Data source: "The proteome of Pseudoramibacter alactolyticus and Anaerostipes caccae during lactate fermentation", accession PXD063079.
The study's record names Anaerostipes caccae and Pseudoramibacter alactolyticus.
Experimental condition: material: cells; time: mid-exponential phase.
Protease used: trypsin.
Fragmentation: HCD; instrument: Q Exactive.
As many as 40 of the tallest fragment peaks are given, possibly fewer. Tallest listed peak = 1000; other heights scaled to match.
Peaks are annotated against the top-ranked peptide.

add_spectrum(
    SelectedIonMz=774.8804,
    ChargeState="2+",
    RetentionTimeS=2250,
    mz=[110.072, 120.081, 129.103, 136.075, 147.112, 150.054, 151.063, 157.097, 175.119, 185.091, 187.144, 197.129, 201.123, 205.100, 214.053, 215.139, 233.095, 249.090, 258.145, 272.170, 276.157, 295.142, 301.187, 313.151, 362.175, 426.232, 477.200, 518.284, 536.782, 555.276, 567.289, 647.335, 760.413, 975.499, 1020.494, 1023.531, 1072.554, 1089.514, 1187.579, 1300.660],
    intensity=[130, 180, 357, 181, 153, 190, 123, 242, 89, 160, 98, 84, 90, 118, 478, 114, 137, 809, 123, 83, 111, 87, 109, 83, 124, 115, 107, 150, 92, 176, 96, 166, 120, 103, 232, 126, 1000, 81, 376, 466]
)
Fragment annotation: 147.112 y1; 276.157 y2; 518.284 y4; 647.335 y5; 760.413 y6; 975.499 y8; 1072.554 y9; 536.782 y9^2; 1187.579 y10; 1300.660 y11; 249.090 b2; 362.175 b3; 477.200 b4; 129.103 y1-H2O; 258.145 y2-H2O; 185.091 b2-CH4SO; 295.142 internal-PSQ-H2O; 313.151 internal-PSQ; 426.232 internal-PSQL; 555.276 internal-PSQLE
Potential peptides:
1. TM[Oxidation]IDPSQLELEEK (0.99)
Elemental formula: C65H109N15O26S
Theoretical neutral mass: 1547.7389 Da
Mass error: +4.7 ppm
Share of listed intensity explained: 62%
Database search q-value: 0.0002
Organism: Anaerostipes caccae
Order not fixed by the main ion series: T1-M2, S6-Q7, L10-E11